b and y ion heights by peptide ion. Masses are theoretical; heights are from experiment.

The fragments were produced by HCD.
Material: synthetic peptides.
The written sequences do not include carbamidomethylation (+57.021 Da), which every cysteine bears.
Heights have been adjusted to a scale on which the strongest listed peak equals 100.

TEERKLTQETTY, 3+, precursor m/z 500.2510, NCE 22
[182.081] 71.3 [y1+]
[231.098] 5.8 [b2+]
[283.129] 11.1 [y2+]
[360.140] 1.5 [b3+]
[379.214] 0.3 [b6++]
[384.177] 0.4 [y3+]
[429.738] 0.4 [b7++]
[493.767] 1.6 [b8++]
[516.241] 1.3 [b4+]
[558.288] 6.0 [b9++]
[608.812] 24.2 [b10++]
[634.828] 1.6 [y10++]
[644.336] 0.3 [b5+]
[659.336] 100.0 [b11++]
[699.349] 0.4 [y11++]
[757.420] 0.9 [b6+]
[858.468] 1.2 [b7+]
[986.527] 1.1 [b8+]

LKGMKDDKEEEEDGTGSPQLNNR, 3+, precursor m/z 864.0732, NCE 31
[175.119] 6.3 [y1+]
[242.186] 21.7 [b2+]
[289.162] 7.4 [y2+]
[299.208] 3.8 [b3+]
[322.677] 0.6 [y5++]
[371.204] 33.4 [y6++]
[403.205] 18.8 [y3+]
[414.720] 3.8 [y7++]
[430.248] 4.0 [b4+]
[493.754] 0.7 [y9++]
[516.289] 17.8 [y4+]
[522.265] 1.4 [y10++]
[523.271] 2.6 [b9++]
[558.343] 5.3 [b5+]
[587.792] 7.2 [b10++]
[644.347] 8.9 [y5+]
[652.314] 10.3 [b11++]
[673.370] 3.9 [b6+]
[708.821] 2.3 [y13++]
[716.835] 16.1 [b12++]
[741.400] 100.0 [y6+]
[774.348] 24.8 [b13++]
[788.397] 6.9 [b7+]
[802.859] 8.2 [b14++]
[828.432] 23.0 [y7+]
[853.383] 12.3 [b15++]
[881.894] 6.4 [b16++]
[885.454] 60.1 [y8+]
[901.911] 3.3 [y16++]
[925.410] 16.0 [b17++]
[959.425] 3.2 [y17++]
[986.501] 15.4 [y9+]
[1016.938] 4.0 [y18++]
[1037.965] 2.9 [b19++]
[1043.523] 35.0 [y10+]
[1045.535] 7.7 [b9+]
[1080.986] 5.0 [y19++]
[1094.507] 1.4 [b20++]
[1146.506] 2.8 [y20++]
[1151.529] 1.1 [b21++]
[1158.550] 21.2 [y11+]
[1174.577] 3.0 [b10+]
[1175.017] 21.9 [y21++]
[1287.592] 9.8 [y12+]
[1303.620] 2.7 [b11+]
[1416.635] 4.7 [y13+]
[1432.662] 1.9 [b12+]
[1545.678] 1.3 [y14+]
[1547.689] 1.7 [b13+]
[1674.720] 1.1 [y15+]
[1849.812] 0.8 [b17+]

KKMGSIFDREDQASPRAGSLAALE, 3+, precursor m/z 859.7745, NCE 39
[129.102] 100.0 [b2++]
[148.060] 28.8 [y1+]
[257.197] 10.9 [b2+]
[261.145] 20.6 [y2+]
[388.238] 6.1 [b3+]
[445.259] 1.3 [b4+]
[532.289] 1.8 [b9++]
[532.291] 1.8 [b5+]
[645.375] 1.2 [b6+]
[654.324] 1.7 [b11++]
[835.926] 17.9 [y16++]
[893.440] 3.5 [y17++]
[907.471] 4.9 [b8+]
[923.965] 1.8 [b16++]
[966.974] 1.9 [y18++]
[984.547] 8.7 [y10+]
[1023.516] 4.4 [y19++]
[1031.510] 7.5 [b19++]
[1071.579] 5.5 [y11+]
[1088.052] 3.9 [b20++]
[1095.543] 13.6 [y21++]
[1123.571] 5.1 [b21++]
[1142.616] 4.9 [y12+]
[1159.089] 2.5 [b22++]
[1161.063] 19.9 [y22++]
[1225.111] 3.7 [y23++]
[1270.675] 10.2 [y13+]
[1307.641] 3.8 [b11+]

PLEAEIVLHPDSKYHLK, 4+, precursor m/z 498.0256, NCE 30
[147.113] 42.3 [y1+]
[211.144] 45.9 [b2+]
[260.197] 19.9 [y2+]
[340.187] 39.4 [b3+]
[388.227] 71.2 [y6++]
[411.224] 23.3 [b4+]
[494.267] 59.5 [y8++]
[540.266] 64.8 [b5+]
[560.319] 24.0 [y4+]
[562.796] 56.5 [y9++]
[607.824] 21.6 [b11++]
[619.338] 39.7 [y10++]
[653.350] 40.9 [b6+]
[668.872] 100.0 [y11++]
[725.414] 37.5 [y12++]
[752.419] 17.1 [b7+]
[789.936] 14.6 [y13++]
[825.454] 29.9 [y14++]
[890.473] 14.3 [y7+]
[987.526] 64.2 [y8+]

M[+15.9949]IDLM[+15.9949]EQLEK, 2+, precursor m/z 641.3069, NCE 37
[147.113] 50.3 [y1+]
[261.127] 54.3 [b2+]
[276.155] 37.7 [y2+]
[376.154] 100.0 [b3+]
[389.239] 51.6 [y3+]
[397.192] 2.8 [y6++]
[453.734] 2.3 [y7++]
[489.238] 13.1 [b4+]
[517.298] 32.9 [y4+]
[567.789] 1.2 [y9++]
[636.273] 4.8 [b5+]
[646.341] 41.4 [y5+]
[793.376] 29.6 [y6+]
[893.374] 0.8 [b7+]
[906.460] 24.4 [y7+]
[1006.458] 1.0 [b8+]
[1021.487] 48.7 [y8+]
[1134.571] 5.4 [y9+]

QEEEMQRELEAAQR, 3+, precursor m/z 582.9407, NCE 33
[175.119] 19.5 [y1+]
[258.108] 6.7 [b2+]
[303.178] 4.9 [y2+]
[374.215] 14.1 [y3+]
[445.252] 44.6 [y4+]
[486.765] 22.6 [y8++]
[550.794] 49.3 [y9++]
[574.294] 54.1 [y5+]
[616.314] 80.8 [y10++]
[680.836] 61.4 [y11++]
[687.378] 14.5 [y6+]
[745.357] 100.0 [y12++]
[809.878] 27.9 [y13++]
[816.421] 9.9 [y7+]